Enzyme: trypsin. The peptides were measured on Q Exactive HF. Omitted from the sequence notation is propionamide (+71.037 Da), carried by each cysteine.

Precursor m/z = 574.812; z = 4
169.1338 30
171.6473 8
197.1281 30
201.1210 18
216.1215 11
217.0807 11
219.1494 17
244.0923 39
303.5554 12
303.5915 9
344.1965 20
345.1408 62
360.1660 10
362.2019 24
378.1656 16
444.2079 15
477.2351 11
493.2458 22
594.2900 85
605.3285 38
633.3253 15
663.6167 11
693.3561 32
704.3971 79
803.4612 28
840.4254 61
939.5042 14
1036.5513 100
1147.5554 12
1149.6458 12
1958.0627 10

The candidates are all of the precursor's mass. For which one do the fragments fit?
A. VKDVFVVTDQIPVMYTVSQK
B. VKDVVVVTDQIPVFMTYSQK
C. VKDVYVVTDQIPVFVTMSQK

The answer is C. b and y ions with a match: 1 for A, 1 for B and 11 for C.

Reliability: 0.99
Peak assignments: int PV-CO = 169.1338, int PV = 197.1281, int VT = 201.1210, int TD = 217.0807, int DQ = 244.0923, y3-H2O = 344.1965, int TDQ = 345.1408, y3 = 362.2019, int DVY = 378.1656, int VTDQ = 444.2079, int DVYV = 477.2351, y4 = 493.2458, y5 = 594.2900, b5 = 605.3285, y6 = 693.3561, b6 = 704.3971, b7 = 803.4612, y7 = 840.4254, y8 = 939.5042, y9 = 1036.5513, y10 = 1149.6458